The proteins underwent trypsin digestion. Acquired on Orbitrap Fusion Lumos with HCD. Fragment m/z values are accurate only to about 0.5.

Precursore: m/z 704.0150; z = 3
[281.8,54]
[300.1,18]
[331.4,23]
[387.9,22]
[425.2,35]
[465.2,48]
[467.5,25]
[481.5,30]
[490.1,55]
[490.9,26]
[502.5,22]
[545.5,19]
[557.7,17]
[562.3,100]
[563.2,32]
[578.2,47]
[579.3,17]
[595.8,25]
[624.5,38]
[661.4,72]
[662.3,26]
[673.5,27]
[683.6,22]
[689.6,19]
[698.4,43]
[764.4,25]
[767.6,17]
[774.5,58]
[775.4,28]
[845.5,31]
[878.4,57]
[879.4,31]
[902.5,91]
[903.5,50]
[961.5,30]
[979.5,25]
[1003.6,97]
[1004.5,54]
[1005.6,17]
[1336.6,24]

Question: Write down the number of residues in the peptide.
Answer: 17 residues in total.

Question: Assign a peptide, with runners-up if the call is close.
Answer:
1. C(nem)VHIWNTQTGALVHSYR, probability 0.99

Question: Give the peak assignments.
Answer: {"y_4++": 281.8, "a_2+": 300.1, "y_5++": 331.4, "y_6++": 387.9, "y_3+": 425.2, "b_3+": 465.2, "y_9++": 502.5, "b_8-H2O++": 545.5, "y_4+": 562.3, "y_4+ M+1": 563.2, "b_4+": 578.2, "b_4+ M+1": 579.3, "b_9-H2O++": 595.8, "b_10-H2O++": 624.5, "y_5+": 661.4, "y_5+ M+1": 662.3, "b_5+": 764.4, "y_6+": 774.5, "y_6+ M+1": 775.4, "y_7+": 845.5, "b_6+": 878.4, "b_6+ M+1": 879.4, "y_8+": 902.5, "y_8+ M+1": 903.5, "b_7-H2O+": 961.5, "b_7+": 979.5, "y_9+": 1003.6, "y_9+ M+1": 1004.5, "b_11+": 1336.6}

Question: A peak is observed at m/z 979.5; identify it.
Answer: For m/z 979.5, the assignment is b_7+: the first 7 residues (CVHIWNT), charge 1+.

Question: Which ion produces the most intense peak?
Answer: Identity of m/z 562.3: y_4+ - the last 4 residues (HSYR), charge 1+.

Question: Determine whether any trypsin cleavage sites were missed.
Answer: No missed sites.

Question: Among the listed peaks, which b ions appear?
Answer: b3, b4, b5, b6, b7 and b11.